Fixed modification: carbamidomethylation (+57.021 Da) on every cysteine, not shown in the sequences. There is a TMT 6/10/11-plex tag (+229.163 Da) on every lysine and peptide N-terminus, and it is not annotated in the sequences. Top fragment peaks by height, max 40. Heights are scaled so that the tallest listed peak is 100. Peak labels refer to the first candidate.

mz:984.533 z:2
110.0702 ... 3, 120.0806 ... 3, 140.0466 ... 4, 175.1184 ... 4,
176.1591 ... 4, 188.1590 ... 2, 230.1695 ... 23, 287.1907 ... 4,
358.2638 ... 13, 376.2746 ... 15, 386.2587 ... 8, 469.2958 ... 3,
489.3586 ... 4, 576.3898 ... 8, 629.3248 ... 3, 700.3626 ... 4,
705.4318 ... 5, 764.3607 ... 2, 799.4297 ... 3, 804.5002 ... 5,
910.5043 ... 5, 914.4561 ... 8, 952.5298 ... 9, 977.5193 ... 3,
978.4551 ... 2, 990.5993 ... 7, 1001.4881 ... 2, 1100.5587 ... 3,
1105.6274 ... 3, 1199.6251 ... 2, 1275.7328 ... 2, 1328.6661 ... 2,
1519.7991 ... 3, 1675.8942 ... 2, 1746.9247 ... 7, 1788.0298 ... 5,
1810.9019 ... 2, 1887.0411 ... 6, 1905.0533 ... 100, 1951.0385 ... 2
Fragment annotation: y1 (376.2746); y2 (489.3586); y3 (576.3898); y4 (705.4318); y5 (804.5002); y7 (990.5993); y8 (1105.6274); y10 (1275.7328); b1 (287.1907); b2 (386.2587); b5 (764.3607); b7 (978.4551); b3-CH4SO (469.2958); b4-CH4SO (629.3248); b5-CH4SO (700.3626); b6-CH4SO (799.4297); b7-CH4SO (914.4561); b8-CH4SO (1001.4881); b9-CH4SO (1100.5587); b10-CH4SO (1199.6251); b11-CH4SO (1328.6661); a2 (358.2638); parent-CH4SO²⁺ (952.5298); tag ion (230.1695)
Best candidate: GVM[Oxidation]CAVDSVVESLK, probability 99%
Intensity explained: 48% | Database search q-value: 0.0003 | Protein: Heat shock protein 60 (NEMVEDRAFT_v1g178049, A7RHS7) | Taxon: Nematostella vectensis | Precursor neutral mass: 1967.051 Da | Stretches of unproven order: M3-C4, S8-V9

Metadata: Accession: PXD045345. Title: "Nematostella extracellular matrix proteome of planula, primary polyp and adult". Sample organism: Nematostella vectensis. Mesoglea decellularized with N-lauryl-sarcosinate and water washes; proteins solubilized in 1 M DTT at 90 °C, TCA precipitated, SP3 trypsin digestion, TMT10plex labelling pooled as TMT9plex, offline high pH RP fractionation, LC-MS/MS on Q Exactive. Sample details: material: decellularized mesoglea (extracellular matrix). Enzyme used for proteolysis: trypsin. Instrument used: Q Exactive.